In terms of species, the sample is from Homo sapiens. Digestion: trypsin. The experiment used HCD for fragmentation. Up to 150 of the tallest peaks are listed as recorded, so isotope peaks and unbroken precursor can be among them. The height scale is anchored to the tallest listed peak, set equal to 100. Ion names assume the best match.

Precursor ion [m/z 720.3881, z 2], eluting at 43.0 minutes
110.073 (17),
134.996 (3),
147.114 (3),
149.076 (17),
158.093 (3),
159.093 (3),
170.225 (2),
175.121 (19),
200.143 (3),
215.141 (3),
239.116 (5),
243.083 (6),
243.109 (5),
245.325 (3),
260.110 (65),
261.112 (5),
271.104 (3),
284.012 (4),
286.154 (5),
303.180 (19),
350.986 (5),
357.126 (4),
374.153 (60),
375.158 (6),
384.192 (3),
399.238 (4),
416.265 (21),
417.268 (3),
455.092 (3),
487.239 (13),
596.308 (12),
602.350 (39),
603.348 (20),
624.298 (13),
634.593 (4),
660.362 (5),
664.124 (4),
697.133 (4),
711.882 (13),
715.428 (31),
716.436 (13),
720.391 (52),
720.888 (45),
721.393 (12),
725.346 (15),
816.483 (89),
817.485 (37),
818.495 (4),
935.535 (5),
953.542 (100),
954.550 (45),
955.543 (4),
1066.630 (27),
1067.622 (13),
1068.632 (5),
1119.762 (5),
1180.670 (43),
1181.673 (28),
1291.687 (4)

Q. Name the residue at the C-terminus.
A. Arginine, R.

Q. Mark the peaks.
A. 110.073: immonium H, 158.093: y1-NH3, 159.093: immonium W, 175.121: y1, 215.141: internal TL, 239.116: internal HT, 243.083: b2-NH3, 243.109: internal QN, 260.110: b2, 261.112: b2 M+1, 286.154: y2-NH3, 303.180: y2, 357.126: b3-NH3, 374.153: b3, 375.158: b3 M+1, 399.238: y3-NH3, 416.265: y3, 417.268: y3 M+1, 487.239: b4, 596.308: a5, 602.350: y4, 603.348: y4 M+1, 624.298: b5, 711.882: precursor-NH3^2, 715.428: y5, 716.436: y5 M+1, 720.391: precursor^2, 720.888: precursor^2 M+1, 721.393: precursor^2 M+2, 725.346: b6, 816.483: y6, 817.485: y6 M+1, 818.495: y6 M+2, 935.535: y7-H2O, 953.542: y7, 954.550: y7 M+1, 1066.630: y8, 1180.670: y9, 1181.673: y9 M+1

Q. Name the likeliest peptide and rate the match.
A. MQNLHTLWLQR
Chance of being right: 0.99

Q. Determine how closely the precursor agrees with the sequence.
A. Calculated m/z 720.3824 implies an error of +7.8 ppm.

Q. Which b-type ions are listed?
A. b2, b3, b4, b5 and b6.

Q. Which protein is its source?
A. Leucine-rich repeat-containing protein 39 (LRRC39, Q96DD0), residues 221 to 231.